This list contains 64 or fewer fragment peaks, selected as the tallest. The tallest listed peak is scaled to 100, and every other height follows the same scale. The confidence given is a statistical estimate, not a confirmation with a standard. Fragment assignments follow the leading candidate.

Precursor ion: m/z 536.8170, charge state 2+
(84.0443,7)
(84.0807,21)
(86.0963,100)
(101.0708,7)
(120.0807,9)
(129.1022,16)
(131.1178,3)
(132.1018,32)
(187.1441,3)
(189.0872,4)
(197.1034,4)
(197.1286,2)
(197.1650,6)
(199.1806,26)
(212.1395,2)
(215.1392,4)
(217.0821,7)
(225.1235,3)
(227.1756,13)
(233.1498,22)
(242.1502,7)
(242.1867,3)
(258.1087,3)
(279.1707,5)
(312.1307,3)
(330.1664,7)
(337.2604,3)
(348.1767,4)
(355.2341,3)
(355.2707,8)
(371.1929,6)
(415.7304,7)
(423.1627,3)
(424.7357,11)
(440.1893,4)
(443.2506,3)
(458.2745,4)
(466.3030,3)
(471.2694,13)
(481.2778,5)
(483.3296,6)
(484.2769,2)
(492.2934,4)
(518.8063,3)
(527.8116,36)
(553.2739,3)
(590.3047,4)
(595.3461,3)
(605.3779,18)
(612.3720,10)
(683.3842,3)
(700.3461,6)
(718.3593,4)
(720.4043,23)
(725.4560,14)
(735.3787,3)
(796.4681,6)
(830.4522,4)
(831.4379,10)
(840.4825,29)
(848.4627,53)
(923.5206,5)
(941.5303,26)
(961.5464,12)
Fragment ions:
y1 132.1018
y2 233.1498
y3 348.1767
y5 590.3047
y6 718.3593
b2 242.1867
b3 355.2707
b4 483.3296
b5 612.3720
b6 725.4560
b7 840.4825
b8 941.5303
b8++ 471.2694
y2-H2O 215.1392
y3-H2O 330.1664
y4-H2O 443.2506
y6-H2O 700.3461
b3-H2O 337.2604
b4-NH3 466.3030
b5-NH3 595.3461
b8-H2O 923.5206
precursor-H2O++ 527.8116
int(DT-CO) 189.0872
int(LL-CO) 199.1806
int(DT) 217.0821
int(LL) 227.1756
int(LQ) 242.1502
int(QE) 258.1087
int(LLQ) 355.2341
int(LQE) 371.1929
int(LLQE) 484.2769
imm E-H2O 84.0443
imm K-NH3 84.0807
imm L/I 86.0963
imm Q 101.0708
Assignment: KLLQELDTL
Probability: 99%
Other possibilities: none
Modified residues: none; Formula: C48H85N11O16; Error: +1.7 ppm; Explained intensity: 66%; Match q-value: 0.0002; Protein match: Intraflagellar transport protein 74 homolog (IFT74, Q96LB3); Residues: 239-247; Taxon: Homo sapiens

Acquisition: Origin (species): Homo sapiens. Sample details: run type: fraction series; strain: SK-N-MC expressing HLA-A*02:01; material: cells; health: Ewing sarcoma; treatment: interferon gamma; dose: 100 IU/mL; time: 24 h; extract: HLA class I peptides (bb7.2 immunoprecipitation); fraction: 6. Digestion: none; peptides measured without protease treatment. Peptides were fragmented with HCD and the spectra were recorded on Orbitrap Fusion.